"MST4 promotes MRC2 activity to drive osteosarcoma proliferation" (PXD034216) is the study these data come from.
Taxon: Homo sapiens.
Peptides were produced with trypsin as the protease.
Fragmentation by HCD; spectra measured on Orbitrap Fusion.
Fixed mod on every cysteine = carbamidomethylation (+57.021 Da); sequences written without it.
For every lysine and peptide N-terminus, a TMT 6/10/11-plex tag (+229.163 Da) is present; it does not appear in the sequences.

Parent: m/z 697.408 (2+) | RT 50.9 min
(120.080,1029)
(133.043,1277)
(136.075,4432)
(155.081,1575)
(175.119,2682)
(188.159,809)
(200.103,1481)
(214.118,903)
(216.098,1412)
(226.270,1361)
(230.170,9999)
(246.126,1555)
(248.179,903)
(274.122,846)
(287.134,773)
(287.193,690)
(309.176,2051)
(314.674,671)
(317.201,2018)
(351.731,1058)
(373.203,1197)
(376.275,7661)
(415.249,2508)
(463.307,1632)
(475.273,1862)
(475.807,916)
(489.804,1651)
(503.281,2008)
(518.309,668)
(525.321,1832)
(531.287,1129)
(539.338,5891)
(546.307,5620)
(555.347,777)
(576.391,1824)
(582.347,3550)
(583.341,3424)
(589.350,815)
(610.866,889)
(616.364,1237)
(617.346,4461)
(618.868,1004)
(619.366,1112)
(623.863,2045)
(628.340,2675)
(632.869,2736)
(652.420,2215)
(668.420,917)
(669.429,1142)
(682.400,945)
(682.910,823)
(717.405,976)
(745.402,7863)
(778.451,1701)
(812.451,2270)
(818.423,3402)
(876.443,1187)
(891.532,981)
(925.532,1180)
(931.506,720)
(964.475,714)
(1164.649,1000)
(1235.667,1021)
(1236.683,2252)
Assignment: SWLSDISK
Confidence in the match: 99%
Other possibilities: n/a
Modified residues: only the fixed ones; Calculated monoisotopic mass: 1392.8019 Da; Matched intensity: 26%; Backbone bonds with an ion: 6 of 7; Protein: Prolyl 3-hydroxylase OGFOD1 (OGFOD1, Q8N543); Species: Homo sapiens; Precursor neutral mass: 1392.801 Da; Order not fixed by the main ion series: S4-D5
Ions assigned: 230.170 intact tag, 317.201 b1, 376.275 y1, 463.307 y2, 503.281 b2, 576.391 y3, 616.364 b3, 778.451 y5, 818.423 b5, 891.532 y6, 931.506 b6